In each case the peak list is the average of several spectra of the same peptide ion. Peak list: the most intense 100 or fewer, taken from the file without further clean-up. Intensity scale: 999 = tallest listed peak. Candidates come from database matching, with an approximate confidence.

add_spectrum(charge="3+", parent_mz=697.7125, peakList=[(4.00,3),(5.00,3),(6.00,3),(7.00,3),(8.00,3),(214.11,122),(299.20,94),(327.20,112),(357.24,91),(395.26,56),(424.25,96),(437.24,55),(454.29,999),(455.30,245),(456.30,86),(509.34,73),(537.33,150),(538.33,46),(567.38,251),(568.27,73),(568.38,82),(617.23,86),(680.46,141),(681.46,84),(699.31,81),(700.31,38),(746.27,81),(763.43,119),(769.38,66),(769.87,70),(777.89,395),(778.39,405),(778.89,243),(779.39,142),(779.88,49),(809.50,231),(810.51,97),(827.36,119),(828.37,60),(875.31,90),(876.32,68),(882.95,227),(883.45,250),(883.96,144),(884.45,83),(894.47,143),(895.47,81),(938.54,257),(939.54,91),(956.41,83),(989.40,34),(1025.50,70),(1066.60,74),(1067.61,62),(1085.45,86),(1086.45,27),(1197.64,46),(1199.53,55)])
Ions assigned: 357.24 is y3, 454.29 is y4, 567.38 is y5, 680.46 is y6, 809.50 is y7, 938.54 is y8, 1066.60 is y9, 1197.64 is y10, 777.89 is y13^2+, 882.95 is y15^2+, 214.11 is b3, 327.20 is b4, 424.25 is b5, 537.33 is b6, 763.43 is b8, 894.47 is b9, 1025.50 is b10, 769.38 is y13-17^2+, 299.20 is a4, 509.34 is a6, 395.26 is internal ALPL, 568.27 is internal PLPEM, 617.23 is internal PEMMQ, 699.31 is internal PLPEMM, 746.27 is internal PEMMQE, 455.30 is y4 13C, 456.30 is y4 13C2, 538.33 is b6 13C, 568.38 is y5 13C, 681.46 is y6 13C, 700.31 is internal PLPEMM 13C, 769.87 is y13-17^2+ 13C, 778.39 is y13^2+ 13C, 778.89 is y13^2+ 13C2, 779.39 is y13^2+ 13C3, 810.51 is y7 13C, 883.45 is y15^2+ 13C, 883.96 is y15^2+ 13C2, 884.45 is y15^2+ 13C3, 895.47 is b9 13C, 939.54 is y8 13C, 1067.61 is y9 13C
Proposed peptide: AAALPLPEMMQEEIIPPLK, probability 99%
Formula: C95H159N21O27S2; Calculated monoisotopic mass: 2090.1156 Da; Share of listed intensity explained: 90%; Bond coverage: 13 of 18

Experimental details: Sample from Zea mays. The method of fragmentation was CID.